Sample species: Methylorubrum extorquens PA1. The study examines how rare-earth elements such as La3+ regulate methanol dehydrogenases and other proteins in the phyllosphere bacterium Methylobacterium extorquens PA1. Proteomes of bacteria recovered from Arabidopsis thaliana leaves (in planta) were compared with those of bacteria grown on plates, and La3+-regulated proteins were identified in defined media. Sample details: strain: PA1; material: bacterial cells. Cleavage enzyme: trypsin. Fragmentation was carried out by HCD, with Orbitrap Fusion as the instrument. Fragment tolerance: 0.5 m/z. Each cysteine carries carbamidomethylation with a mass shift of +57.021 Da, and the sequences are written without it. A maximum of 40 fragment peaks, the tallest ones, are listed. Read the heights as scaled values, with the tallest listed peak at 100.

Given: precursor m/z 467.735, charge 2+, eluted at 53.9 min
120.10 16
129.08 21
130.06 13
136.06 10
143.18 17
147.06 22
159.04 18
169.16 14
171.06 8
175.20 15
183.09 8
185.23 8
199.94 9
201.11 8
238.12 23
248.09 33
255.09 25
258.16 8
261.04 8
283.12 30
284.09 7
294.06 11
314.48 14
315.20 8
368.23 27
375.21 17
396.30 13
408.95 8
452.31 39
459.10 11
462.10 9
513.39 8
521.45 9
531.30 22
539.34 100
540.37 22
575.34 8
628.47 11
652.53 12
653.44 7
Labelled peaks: 147.06 is y1 | 248.09 is y2 | 452.31 is y4 | 539.34 is y5 | 652.53 is y6 | 169.16 is b2 | 283.12 is b4 | 396.30 is b5 | 129.08 is y1-H2O | 255.09 is a4 | 459.10 is prec-H2O^2 | 120.10 is Imm-F
Likeliest peptide: [-17.0265]-QGGGLSGFTK
Chance of being right: 99%
Other possibilities: nothing close
PTMs: cyclisation to pyroglutamate on the N-terminus; Explained intensity: 49%; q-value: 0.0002; Protein match: 1-deoxy-D-xylulose-5-phosphate synthase (dxs, A0A2N9ATQ0); Species: Methylorubrum extorquens; Residues the ladder does not order: Q1-G2, G7-F8